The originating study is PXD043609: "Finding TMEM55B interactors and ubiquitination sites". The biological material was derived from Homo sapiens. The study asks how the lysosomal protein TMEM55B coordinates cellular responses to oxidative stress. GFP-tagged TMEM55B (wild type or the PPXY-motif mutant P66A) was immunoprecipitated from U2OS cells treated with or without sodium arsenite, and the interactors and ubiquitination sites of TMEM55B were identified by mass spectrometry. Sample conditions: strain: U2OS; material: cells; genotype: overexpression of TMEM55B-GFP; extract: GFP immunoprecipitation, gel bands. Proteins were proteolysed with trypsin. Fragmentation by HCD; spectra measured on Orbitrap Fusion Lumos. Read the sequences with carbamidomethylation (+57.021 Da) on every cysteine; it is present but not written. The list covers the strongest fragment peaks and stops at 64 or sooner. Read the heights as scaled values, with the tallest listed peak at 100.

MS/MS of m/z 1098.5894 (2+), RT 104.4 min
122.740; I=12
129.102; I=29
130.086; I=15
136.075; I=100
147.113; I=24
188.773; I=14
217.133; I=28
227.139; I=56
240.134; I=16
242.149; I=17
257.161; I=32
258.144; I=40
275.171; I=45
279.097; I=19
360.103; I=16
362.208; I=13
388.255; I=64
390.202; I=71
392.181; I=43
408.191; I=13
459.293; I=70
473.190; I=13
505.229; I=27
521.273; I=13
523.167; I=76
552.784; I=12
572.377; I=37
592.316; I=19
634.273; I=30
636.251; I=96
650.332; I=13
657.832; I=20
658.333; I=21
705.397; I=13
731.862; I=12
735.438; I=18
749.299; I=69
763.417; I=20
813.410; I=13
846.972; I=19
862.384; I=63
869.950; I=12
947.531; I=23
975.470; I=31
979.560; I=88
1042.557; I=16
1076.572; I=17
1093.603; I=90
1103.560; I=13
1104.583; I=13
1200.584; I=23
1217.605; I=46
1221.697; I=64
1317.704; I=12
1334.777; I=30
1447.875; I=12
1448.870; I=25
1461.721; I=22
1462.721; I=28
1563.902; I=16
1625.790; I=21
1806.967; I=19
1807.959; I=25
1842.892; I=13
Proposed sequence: [Acetyl]-ALYDEDLLKNPFYLALQK, fairly high
Chemical formula: C104H158N22O30 | Explained intensity: 80% | Bond coverage: 16 of 17 | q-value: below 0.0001 | Protein match: Ankyrin repeat domain-containing protein 27 (ANKRD27, Q96NW4) | Residues whose order the peaks leave open: A1-L2
Annotation: 136.075 = imm Y, 1093.603 = y9, 979.560 = y8, 523.167 = internal-YDED, 390.202 = b3, 459.293 = y4, 749.299 = b6, 388.255 = y3, 1221.697 = y10, 862.384 = b7, 227.139 = b2, 1217.605 = b10, 275.171 = y2, 392.181 = internal-LYD, 258.144 = y2-NH3, 572.377 = y5, 257.161 = y2-H2O, 975.470 = b8, 1334.777 = y11, 634.273 = b5, 129.102 = y1-H2O, 1462.721 = b12 M+1, 505.229 = b4, 1807.959 = y15 M+1, 147.113 = y1, 1200.584 = b10-NH3, 1461.721 = b12, 658.333 = b11++ M+1, 657.832 = b11++, 592.316 = internal-PFYLA, 1806.967 = y15, 279.097 = internal-YD, 735.438 = y6, 1076.572 = y9-NH3, 242.149 = internal-LQ, 360.103 = internal-DED, 130.086 = y1-NH3, 408.191 = internal-PFY, 362.208 = a3, 705.397 = internal-PFYLAL, 521.273 = internal-PFYL, 473.190 = internal-DEDL, 1103.560 = b9, 1447.875 = y12